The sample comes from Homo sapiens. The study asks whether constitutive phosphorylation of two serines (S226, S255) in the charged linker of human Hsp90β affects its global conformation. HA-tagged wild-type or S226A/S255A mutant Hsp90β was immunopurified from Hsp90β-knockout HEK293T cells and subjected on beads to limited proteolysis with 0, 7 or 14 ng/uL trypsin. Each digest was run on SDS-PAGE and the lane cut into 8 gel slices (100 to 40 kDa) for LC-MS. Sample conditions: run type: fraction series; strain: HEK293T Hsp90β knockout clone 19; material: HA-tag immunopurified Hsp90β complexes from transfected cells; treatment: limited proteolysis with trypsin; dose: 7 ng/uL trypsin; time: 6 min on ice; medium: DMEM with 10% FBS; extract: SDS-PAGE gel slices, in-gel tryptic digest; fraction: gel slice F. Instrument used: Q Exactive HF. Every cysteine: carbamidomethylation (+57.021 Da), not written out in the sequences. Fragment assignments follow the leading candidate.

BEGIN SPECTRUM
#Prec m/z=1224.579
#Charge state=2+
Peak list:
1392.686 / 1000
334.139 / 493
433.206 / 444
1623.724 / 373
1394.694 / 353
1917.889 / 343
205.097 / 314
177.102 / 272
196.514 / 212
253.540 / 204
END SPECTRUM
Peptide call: not identified